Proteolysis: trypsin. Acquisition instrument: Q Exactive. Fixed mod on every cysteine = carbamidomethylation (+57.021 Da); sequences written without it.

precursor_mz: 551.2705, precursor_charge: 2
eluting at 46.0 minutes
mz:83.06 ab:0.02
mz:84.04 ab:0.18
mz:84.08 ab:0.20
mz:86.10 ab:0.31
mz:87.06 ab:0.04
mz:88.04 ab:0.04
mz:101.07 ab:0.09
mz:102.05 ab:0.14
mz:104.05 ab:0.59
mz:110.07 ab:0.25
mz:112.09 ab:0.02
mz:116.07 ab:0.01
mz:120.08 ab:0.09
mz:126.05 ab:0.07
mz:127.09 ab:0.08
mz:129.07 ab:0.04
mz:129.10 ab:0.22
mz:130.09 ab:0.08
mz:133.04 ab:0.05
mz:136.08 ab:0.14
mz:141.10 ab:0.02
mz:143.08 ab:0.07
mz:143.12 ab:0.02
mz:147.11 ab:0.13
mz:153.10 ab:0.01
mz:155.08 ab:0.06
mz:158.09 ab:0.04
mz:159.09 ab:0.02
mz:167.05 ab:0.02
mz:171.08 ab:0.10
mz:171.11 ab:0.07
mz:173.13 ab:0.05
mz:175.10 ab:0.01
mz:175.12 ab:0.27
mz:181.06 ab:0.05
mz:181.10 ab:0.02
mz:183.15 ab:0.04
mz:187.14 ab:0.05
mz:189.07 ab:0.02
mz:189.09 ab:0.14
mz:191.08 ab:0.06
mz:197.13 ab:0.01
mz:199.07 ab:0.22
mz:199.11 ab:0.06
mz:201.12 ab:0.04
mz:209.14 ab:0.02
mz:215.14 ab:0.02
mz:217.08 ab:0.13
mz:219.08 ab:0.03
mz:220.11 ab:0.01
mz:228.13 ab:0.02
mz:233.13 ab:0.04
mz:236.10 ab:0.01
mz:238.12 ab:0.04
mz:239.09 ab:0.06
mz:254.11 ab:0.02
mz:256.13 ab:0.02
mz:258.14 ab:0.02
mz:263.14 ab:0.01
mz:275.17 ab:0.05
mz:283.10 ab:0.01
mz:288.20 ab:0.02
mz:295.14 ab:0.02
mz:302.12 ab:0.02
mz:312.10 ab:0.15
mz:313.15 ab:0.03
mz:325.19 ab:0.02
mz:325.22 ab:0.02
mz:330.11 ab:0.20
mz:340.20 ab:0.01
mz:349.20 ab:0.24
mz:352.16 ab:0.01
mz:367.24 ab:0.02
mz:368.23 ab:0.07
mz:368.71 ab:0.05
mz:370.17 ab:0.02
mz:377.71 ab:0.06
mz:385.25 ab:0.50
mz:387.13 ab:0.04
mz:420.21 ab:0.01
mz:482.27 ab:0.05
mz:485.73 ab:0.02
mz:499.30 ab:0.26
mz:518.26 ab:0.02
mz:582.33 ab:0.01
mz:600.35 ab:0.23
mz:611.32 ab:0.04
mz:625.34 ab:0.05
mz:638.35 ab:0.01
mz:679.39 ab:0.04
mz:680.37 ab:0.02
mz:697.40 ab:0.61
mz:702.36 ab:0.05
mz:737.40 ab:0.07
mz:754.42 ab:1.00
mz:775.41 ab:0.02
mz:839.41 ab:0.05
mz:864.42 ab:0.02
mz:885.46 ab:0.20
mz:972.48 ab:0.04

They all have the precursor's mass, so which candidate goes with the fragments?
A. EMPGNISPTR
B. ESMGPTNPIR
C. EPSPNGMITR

B (ESMGPTNPIR). Ion matches (b and y): 2 for A, 12 for B and 2 for C.

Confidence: secure
Explained peaks:
y1+ 175.12
y2+ 288.20
y3+ 385.25
y4+ 499.30
y5+ 600.35
y6+ 697.40
y6++ 349.20
y7+ 754.42
y7++ 377.71
y8+ 885.46
y9+ 972.48
b2+ 217.08
y1-NH3+ 158.09
y3-H2O+ 367.24
y3-NH3+ 368.23
y4-NH3+ 482.27
y5-H2O+ 582.33
y6-H2O+ 679.39
y6-NH3+ 680.37
y6-H2O++ 340.20
y7-NH3+ 737.40
y7-H2O++ 368.71
b2-H2O+ 199.07
b3-H2O+ 330.11
b4-H2O+ 387.13
a1+ 102.05
a2+ 189.09
int. GP-CO 127.09
int. GP 155.08
int. PT-CO 171.11
int. PT-H2O 181.10
int. MG 189.07
int. SM-CO 191.08
int. PT 199.11
int. SM 219.08
int. GPT-H2O 238.12
int. GPT 256.13
int. PTN-H2O 295.14
int. PTN 313.15
int. NPI 325.19
int. GPTN 370.17
imm. E-H2O 84.04
imm. L/I 86.10
imm. N 87.06
imm. M 104.05
imm. R-NH3 112.09